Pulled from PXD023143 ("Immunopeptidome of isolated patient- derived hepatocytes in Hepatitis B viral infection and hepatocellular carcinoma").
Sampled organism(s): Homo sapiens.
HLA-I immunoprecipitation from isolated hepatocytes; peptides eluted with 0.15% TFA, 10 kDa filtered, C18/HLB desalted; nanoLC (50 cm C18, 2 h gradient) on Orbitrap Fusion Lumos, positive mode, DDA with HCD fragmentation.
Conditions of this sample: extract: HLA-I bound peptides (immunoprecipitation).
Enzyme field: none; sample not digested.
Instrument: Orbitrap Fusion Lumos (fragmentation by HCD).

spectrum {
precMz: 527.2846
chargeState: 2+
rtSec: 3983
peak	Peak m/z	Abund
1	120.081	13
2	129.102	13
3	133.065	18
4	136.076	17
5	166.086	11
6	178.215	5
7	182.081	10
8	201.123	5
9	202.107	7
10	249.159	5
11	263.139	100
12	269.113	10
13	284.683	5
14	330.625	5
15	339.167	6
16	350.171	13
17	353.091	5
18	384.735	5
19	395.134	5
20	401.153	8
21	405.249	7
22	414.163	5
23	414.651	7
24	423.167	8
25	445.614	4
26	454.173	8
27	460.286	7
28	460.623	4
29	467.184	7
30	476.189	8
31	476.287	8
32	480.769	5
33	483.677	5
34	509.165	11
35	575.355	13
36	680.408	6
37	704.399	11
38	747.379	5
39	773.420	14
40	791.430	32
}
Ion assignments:
- 166.086: y1
- 263.139: y2
- 350.171: y3
- 405.249: b3
- 476.287: b4
- 575.355: b5
- 704.399: b6
- 791.430: b7
- 773.420: b7-H2O
- 120.081: immonium F
- 136.076: immonium Y
ID: KYLAVESPF
Estimated probability: 99%
Competing matches: nothing close
Chemical formula: C51H76N10O14 | Calculated monoisotopic mass: 1052.5542 Da | Precursor mass error: +0.4 ppm | Explained intensity: 54% | Bond coverage: 6 of 8 | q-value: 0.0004 | Protein: Carnitine O-palmitoyltransferase 1, liver isoform (CPT1A, P50416) | Residues: 665-673 | Species: Homo sapiens | Neutral mass: 1052.555 Da | Order taken from the database: K1-L3